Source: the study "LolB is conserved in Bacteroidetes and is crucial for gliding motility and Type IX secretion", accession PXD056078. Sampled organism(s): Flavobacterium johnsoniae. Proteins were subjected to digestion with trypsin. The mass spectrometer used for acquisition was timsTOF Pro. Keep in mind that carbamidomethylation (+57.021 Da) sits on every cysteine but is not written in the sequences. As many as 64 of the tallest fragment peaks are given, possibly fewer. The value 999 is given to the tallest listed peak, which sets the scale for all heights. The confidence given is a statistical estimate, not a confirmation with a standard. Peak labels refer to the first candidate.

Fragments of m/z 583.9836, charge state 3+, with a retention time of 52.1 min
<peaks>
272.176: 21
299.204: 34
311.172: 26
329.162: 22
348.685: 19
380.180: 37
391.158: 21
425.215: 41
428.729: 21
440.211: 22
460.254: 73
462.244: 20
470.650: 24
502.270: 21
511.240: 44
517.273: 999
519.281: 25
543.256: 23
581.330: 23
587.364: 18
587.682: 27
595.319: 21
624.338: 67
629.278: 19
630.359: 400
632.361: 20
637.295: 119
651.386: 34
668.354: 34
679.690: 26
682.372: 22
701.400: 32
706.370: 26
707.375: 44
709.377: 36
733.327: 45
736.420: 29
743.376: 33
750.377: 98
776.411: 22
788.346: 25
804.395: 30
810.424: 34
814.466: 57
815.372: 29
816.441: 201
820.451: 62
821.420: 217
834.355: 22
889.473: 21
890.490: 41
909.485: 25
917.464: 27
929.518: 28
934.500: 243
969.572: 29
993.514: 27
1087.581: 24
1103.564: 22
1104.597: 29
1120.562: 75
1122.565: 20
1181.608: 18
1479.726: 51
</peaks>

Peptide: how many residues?
Peptide length = 16 residues.

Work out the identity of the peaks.
ion	m/z
y4	460.254
y5	517.273
y6	630.359
y7	816.441
y8	929.518
b3	311.172
b4	425.215
b6	637.295
b7	750.377
b8	821.420
b9	934.500
b8-NH3	804.395
b9-NH3	917.464
b10-NH3	1103.564

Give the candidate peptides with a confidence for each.
NPVNPDLALWLGGVER, probability 99%

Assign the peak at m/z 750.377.
m/z 750.377 represents b7, namely the first 7 residues (NPVNPDL), charge 1+.

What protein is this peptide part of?
chorismate mutase (SAMN05444388_11134, A0A1M5T990), residues 137 to 152; the same sequence is also encoded elsewhere (other genes: 1).

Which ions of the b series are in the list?
b3, b4, b6, b7, b8 and b9.

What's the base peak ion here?
The signal at m/z 517.273 corresponds to y5, namely the last 5 residues (GGVER), charge 1+.